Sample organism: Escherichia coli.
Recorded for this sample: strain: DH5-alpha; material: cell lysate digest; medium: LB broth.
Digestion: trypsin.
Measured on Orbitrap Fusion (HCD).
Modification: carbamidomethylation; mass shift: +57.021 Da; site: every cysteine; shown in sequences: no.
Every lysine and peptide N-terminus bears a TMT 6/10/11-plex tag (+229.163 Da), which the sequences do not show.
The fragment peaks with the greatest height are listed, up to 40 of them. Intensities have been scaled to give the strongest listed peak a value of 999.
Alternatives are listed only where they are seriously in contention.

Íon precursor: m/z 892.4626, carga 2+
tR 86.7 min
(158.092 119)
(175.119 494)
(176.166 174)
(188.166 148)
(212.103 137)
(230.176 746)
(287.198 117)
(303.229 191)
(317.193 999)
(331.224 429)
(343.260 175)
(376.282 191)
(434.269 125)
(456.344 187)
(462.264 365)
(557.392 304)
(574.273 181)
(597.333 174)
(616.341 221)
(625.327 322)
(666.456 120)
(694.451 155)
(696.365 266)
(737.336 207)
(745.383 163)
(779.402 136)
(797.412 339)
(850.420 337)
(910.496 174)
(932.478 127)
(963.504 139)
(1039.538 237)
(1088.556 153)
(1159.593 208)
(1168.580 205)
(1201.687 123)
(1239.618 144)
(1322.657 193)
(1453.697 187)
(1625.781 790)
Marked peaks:
- 175.119: y1 +R
- 317.193: y3 +AA
- 616.341: y6 +AID
- 745.383: y7 +E
- 1088.556: y10 +TLE
- 1159.593: y11 +A
- 1322.657: y12 +Y
- 1453.697: y13 +M
- 331.224: b1 +T
- 462.264: b2 +M
- 625.327: b3 +Y
- 696.365: b4 +A
- 797.412: b5 +T
- 910.496: b6 +L
- 1039.538: b7 +E
- 1168.580: b8 +E
- 1239.618: b9 +A
- 158.092: y1-17
- 779.402: b5-18
- 434.269: a2
- 597.333: a3
What it could be:
  TMYATLEEAIDAAR, probability 0.99
PTMs: only the fixed ones; Elemental formula: C74[13C]4H127N18[15N]O26S; Precursor mass error: +4.6 ppm; Share of listed intensity explained: 55%; Bonds covered: 11 of 13; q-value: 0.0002; From protein: Acidic protein MsyB (msyB, P25738); Location: 2-15; Taxon: Escherichia coli